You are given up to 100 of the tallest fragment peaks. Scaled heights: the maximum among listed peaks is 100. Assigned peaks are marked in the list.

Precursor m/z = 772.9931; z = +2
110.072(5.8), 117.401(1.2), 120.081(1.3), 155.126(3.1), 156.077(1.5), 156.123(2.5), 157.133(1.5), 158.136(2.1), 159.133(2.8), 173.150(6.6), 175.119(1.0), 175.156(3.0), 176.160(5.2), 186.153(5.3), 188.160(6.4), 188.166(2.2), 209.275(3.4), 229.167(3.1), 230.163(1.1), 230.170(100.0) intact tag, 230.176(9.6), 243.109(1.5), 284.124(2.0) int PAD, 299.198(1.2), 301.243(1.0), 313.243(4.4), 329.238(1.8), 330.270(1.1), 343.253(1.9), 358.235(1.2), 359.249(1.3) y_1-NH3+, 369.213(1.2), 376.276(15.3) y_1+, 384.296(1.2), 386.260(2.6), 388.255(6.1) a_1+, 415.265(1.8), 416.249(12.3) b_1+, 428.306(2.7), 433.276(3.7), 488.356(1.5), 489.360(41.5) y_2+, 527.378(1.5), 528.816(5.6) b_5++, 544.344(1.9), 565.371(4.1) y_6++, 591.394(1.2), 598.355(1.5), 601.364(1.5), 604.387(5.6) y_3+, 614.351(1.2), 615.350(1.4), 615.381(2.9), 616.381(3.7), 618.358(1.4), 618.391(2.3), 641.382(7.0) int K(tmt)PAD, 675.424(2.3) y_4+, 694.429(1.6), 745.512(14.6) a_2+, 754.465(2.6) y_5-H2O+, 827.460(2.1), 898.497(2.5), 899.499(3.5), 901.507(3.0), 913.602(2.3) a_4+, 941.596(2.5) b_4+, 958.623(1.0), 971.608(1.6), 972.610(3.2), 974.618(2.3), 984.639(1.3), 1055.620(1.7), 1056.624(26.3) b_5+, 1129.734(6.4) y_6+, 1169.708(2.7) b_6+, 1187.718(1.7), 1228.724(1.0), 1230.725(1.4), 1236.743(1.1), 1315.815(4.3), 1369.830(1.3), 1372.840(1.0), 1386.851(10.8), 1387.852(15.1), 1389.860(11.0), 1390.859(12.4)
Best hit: (tmt)-WK(tmt)PADLK(tmt) (very likely)
Molecular formula: C65[13C]12H124N13[15N]3O16
Error: +1.4 ppm
Matched intensity: 56%
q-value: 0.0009
Neutral mass: 1543.972 Da
Order taken from the database: K2-P3

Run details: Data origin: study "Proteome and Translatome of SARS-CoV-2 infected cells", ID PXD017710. This sample is of Homo sapiens origin. The sample: run type: fraction series; material: cells; fraction: 7. The proteins were cleaved with trypsin. Acquisition details: instrument Q Exactive HF, fragmentation HCD.